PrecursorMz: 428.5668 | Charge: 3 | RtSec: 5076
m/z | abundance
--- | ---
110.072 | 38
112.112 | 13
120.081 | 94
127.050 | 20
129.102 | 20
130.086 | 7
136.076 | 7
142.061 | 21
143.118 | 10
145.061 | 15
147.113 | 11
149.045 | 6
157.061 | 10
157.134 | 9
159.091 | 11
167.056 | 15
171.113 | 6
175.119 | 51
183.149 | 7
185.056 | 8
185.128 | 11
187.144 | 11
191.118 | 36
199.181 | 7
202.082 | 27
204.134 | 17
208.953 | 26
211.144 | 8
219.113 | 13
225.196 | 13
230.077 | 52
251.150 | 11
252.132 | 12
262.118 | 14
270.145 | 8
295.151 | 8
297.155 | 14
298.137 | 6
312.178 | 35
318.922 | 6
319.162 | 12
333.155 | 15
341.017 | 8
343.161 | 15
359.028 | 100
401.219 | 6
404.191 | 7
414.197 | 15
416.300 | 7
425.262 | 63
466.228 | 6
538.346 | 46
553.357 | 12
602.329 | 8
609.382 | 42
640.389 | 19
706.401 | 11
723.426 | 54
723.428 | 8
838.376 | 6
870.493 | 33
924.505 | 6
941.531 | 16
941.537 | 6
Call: (+57.02)-DGLAFNALIHR 0.70; or other 0.30
Measured neutral mass: 1282.679 Da
Annotated peaks:
120.08 imm F
425.26 y3
723.43 y6
230.08 b2
175.12 y1
538.35 y4
609.38 y5
110.07 imm H
191.12 int. AF-CO
312.18 y2
870.49 y7
202.08 a2
941.53 y8
145.06 a1
333.16 int. AFN
414.20 b4
343.16 b3
262.12 int. FN
219.11 int. AF
251.15 int. IH
185.13 int. LA
706.40 y6-NH3
143.12 int. GL-CO
157.13 int. LA-CO
295.15 y2-NH3
404.19 int. AFNA
924.51 y8-NH3
171.11 int. GL

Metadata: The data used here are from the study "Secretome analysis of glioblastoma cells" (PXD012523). Organism of origin: Homo sapiens. Sample details: strain: LN308 glioblastoma cell line; material: conditioned medium (secretome); medium: serum-free DMEM; extract: ethanol-precipitated proteins, tryptic digest. Enzyme used for proteolysis: trypsin. Data acquired on Q Exactive.